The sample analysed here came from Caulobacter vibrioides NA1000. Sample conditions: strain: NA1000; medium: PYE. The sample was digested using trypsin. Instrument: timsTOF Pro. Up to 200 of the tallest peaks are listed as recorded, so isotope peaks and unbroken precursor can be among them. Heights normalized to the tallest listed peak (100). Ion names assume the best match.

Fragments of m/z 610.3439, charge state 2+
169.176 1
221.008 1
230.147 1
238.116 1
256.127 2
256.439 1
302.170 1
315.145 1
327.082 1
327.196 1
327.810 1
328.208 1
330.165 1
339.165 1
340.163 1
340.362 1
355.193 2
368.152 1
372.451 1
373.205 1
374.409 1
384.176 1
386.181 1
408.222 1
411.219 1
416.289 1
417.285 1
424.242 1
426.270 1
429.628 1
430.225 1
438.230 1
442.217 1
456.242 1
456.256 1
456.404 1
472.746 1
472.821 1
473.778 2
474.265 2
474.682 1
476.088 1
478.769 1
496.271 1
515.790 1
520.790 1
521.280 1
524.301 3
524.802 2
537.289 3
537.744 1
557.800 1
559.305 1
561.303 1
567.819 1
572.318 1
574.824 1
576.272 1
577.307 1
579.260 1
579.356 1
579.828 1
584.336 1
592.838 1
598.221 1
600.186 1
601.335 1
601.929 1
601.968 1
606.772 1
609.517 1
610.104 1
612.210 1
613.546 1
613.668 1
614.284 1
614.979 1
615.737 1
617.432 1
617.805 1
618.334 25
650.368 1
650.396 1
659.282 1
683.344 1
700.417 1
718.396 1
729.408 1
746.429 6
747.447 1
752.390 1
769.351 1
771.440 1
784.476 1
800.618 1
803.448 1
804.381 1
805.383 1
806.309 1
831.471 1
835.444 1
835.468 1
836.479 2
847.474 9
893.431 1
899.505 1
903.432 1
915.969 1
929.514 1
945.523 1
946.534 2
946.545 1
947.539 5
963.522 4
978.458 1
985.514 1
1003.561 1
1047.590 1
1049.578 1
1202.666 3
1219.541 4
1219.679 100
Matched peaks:
521.28  y4
618.33  y5 +P
746.43  y6 +K
847.47  y7 +T
424.24  y7^2
946.55  y8 +V
473.78  y8^2
1047.59  y9 +T
524.30  y9^2
574.82  y10^2 +T
373.21  b4
729.41  y6-NH3
929.51  y8-NH3
515.79  y9-NH3^2
256.13  b3-H2O
355.19  b4-H2O
456.24  b5-H2O
584.34  b6-H2O
601.34  precursor-H2O^2
1219.68  precursor
302.17  internal-TTV
426.27  internal-VTKP
524.80  y9^2 M+1
Peptide call: ATTVTKPAQFR (prob. 0.99)
Mods: none
Elemental formula: C54H90N16O16
Intensity explained: 69%
Protein match: AMP nucleosidase (amn, A0A0H3C461)
Residues: 81-91
Organism: Caulobacter vibrioides
Observed mass: 1218.673 Da
Order not shown by the fragments: A8-R11